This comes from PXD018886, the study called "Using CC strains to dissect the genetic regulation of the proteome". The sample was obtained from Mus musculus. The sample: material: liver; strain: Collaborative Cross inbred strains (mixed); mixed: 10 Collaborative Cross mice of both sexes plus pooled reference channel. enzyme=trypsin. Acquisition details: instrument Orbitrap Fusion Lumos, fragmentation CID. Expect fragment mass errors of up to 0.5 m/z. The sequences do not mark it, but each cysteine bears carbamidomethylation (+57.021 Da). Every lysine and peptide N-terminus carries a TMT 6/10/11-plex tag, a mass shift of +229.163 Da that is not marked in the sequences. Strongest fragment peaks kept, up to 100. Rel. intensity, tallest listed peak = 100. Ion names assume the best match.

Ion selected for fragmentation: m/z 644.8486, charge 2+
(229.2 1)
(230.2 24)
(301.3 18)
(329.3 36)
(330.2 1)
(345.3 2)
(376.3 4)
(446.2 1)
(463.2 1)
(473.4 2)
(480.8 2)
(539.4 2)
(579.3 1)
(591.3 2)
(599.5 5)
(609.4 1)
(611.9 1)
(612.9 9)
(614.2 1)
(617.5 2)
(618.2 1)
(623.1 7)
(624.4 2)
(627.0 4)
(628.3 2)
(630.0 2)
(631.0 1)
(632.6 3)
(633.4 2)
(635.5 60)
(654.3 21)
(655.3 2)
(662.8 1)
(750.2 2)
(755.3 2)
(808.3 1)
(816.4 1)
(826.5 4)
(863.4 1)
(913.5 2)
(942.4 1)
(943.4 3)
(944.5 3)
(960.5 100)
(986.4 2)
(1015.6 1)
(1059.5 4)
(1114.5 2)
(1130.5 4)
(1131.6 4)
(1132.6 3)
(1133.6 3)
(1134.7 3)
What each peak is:
750.2: y6
960.5: y8 +PL
329.3: b1 +V
539.4: b3 +PL
654.3: b4 +D
826.5: b6 +TA
986.4: b7 +C
1114.5: b8 +Q
617.5: y5-H2O
943.4: y8-NH3
301.3: a1
655.3: b4 isotope
Match: VPLDTACQR - 0.99
Modifications: only the fixed ones | Elemental formula: C51[13C]4H94N15[15N]O17S | Theoretical neutral mass: 1287.6808 Da | Precursor error: +1.4 ppm | Share of listed intensity explained: 52% | Bond coverage: 6 of 8 | From protein: Epiplakin (Eppk1, Q8R0W0) | Taxon: Mus musculus | Residues the ladder does not order: P2-L3, T5-A6